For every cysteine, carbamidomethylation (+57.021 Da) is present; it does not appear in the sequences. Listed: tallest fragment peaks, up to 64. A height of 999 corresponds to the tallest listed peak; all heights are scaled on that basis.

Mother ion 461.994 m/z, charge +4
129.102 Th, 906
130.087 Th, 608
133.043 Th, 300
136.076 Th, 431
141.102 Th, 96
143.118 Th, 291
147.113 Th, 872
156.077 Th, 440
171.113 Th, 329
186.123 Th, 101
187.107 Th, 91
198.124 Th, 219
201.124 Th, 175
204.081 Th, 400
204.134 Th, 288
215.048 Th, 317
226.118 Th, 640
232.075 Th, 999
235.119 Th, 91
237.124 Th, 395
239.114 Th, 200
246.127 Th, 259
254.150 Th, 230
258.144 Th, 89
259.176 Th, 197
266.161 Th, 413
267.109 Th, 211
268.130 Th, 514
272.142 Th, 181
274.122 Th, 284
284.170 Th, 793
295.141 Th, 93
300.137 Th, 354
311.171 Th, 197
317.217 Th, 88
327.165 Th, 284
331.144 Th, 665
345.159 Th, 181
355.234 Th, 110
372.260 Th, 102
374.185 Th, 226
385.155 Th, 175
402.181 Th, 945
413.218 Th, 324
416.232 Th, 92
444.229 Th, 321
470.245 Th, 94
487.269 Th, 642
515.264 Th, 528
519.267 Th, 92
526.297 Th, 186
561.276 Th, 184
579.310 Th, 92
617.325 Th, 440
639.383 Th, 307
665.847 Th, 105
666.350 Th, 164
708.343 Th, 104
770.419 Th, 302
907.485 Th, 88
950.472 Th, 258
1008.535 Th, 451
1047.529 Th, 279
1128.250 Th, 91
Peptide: ACLGLPPQTHMLLEHK, secure, 99%
Modifications: only the fixed ones; Elemental formula: C81H133N23O22S2; Species: Taeniopygia guttata
Annotation:
129.102 Th, 906 "y(1)-H2O+"
130.087 Th, 608 "y(1)-NH3+"
133.043 Th, 300 "C(cam) immonium"
136.076 Th, 431 "?"
141.102 Th, 96 "?"
143.118 Th, 291 "?"
147.113 Th, 872 "y(1)+"
156.077 Th, 440 "?"
171.113 Th, 329 "?"
186.123 Th, 101 "?"
187.107 Th, 91 "?"
198.124 Th, 219 "?"
201.124 Th, 175 "?"
204.081 Th, 400 "a(2)+"
204.134 Th, 288 "?"
215.048 Th, 317 "?"
226.118 Th, 640 "?"
232.075 Th, 999 "b(2)+"
235.119 Th, 91 "?"
237.124 Th, 395 "?"
239.114 Th, 200 "?"
246.127 Th, 259 "?"
254.150 Th, 230 "?"
258.144 Th, 89 "?"
259.176 Th, 197 "?"
266.161 Th, 413 "y(2)-H2O+"
267.109 Th, 211 "?"
268.130 Th, 514 "?"
272.142 Th, 181 "?"
274.122 Th, 284 "?"
284.170 Th, 793 "y(2)+"
295.141 Th, 93 "?"
300.137 Th, 354 "?"
311.171 Th, 197 "?"
317.217 Th, 88 "?"
327.165 Th, 284 "int(PQT)"
331.144 Th, 665 "int(CLG)"
345.159 Th, 181 "b(3)+"
355.234 Th, 110 "?"
372.260 Th, 102 "?"
374.185 Th, 226 "a(4)+"
385.155 Th, 175 "?"
402.181 Th, 945 "b(4)+"
413.218 Th, 324 "y(3)+"
416.232 Th, 92 "?"
444.229 Th, 321 "y(11)+++"
470.245 Th, 94 "?"
487.269 Th, 642 "a(5)+"
515.264 Th, 528 "b(5)+"
519.267 Th, 92 "?"
526.297 Th, 186 "y(4)+"
561.276 Th, 184 "int(PPQTH)"
579.310 Th, 92 "?"
617.325 Th, 440 "y(10)++"
639.383 Th, 307 "y(5)+"
665.847 Th, 105 "y(11)++"
666.350 Th, 164 "y(11)++ M+1"
708.343 Th, 104 "?"
770.419 Th, 302 "y(6)+"
907.485 Th, 88 "y(7)+"
950.472 Th, 258 "?"
1008.535 Th, 451 "y(8)+"
1047.529 Th, 279 "?"
1128.250 Th, 91 "?"

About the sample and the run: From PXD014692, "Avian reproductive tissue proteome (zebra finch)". This one is from Taeniopygia guttata. Gonads dounced in RIPA buffer, 150 µg protein run on NuPAGE gel, 4 molecular-weight fractions per sample, in-gel trypsin digestion, StageTip desalting; EASY-nLC 1200 C18 215-min gradient, Q Exactive HF Top20 DDA, MaxQuant LFQ. Sample conditions: run type: fraction series; extract: RIPA buffer protein extract, SDS-PAGE in-gel tryptic digest. Digestion was done with trypsin. The data were collected using HCD fragmentation.